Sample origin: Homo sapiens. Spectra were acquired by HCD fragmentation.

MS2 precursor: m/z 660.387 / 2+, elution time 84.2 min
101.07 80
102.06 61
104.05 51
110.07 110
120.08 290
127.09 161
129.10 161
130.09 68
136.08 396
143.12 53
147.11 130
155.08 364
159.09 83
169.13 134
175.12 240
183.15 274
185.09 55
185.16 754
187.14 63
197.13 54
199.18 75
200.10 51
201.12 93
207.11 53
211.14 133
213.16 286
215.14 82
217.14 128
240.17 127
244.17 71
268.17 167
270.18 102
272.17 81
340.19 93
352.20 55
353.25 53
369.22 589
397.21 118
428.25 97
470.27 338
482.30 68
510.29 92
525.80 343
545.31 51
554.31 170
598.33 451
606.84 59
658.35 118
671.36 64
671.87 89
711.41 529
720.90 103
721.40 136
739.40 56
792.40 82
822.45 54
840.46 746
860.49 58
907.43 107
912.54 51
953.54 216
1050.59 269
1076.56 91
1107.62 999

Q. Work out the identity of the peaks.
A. 175.12 is y1 | 272.17 is y2 | 369.22 is y3 | 470.27 is y4 | 598.33 is y5 | 711.41 is y6 | 840.46 is y7 | 953.54 is y8 | 1050.59 is y9 | 525.80 is y9++ | 1107.62 is y10 | 554.31 is y10++ | 213.16 is b2 | 270.18 is b3 | 352.20 is y3-NH3 | 822.45 is y7-H2O | 545.31 is y10-H2O++ | 185.16 is a2 | 127.09 is int. GP-CO | 155.08 is int. GP | 183.15 is int. PI-CO | 211.14 is int. PI | 268.17 is int. LGP | 340.19 is int. PIQ[Deamidated] | 397.21 is int. GPIQ[Deamidated] | 101.07 is imm Q

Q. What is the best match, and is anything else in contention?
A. VLGPIQ[Deamidated]LQTPPR, near certain

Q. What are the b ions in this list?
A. b2 and b3.

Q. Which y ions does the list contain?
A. y1, y2, y3, y4, y5, y6, y7, y8, y9 and y10.

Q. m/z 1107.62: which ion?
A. The identity of the m/z 1107.62 peak is y10: the last 10 residues (GPIQLQTPPR), charge 1+.